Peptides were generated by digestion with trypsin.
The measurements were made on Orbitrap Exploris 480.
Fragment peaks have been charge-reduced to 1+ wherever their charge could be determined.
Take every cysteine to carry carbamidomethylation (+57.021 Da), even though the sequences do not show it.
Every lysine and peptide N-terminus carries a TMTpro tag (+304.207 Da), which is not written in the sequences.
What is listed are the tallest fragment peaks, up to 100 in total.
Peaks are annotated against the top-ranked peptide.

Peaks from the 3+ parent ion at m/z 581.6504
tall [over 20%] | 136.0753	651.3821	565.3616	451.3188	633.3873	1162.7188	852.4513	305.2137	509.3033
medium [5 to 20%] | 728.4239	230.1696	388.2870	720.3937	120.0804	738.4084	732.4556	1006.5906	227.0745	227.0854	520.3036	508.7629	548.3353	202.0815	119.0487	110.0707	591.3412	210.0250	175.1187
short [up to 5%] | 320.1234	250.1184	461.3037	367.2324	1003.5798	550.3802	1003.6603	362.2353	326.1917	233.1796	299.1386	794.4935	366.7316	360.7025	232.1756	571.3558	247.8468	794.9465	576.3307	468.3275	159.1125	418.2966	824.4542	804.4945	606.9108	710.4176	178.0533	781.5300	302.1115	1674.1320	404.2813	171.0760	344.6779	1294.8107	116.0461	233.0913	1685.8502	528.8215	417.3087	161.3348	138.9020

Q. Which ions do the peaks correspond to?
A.
451.3188  y1+ +K
565.3616  y2+ +N
728.4239  y3+ +Y
362.2353  b1+ +G
509.3033  b2+ +F
651.3821  b4+ +AA
738.4084  b5+ +S
852.4513  b6+ +N
548.3353  y2-NH3+
710.4176  y3-H2O+
720.3937  b5-H2O+
824.4542  a6+
202.0815  internal SN
120.0804  imm. F
136.0753  imm. Y
305.2137  cleaved tag

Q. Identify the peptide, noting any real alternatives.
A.
1. GFAASNYYNK, 99%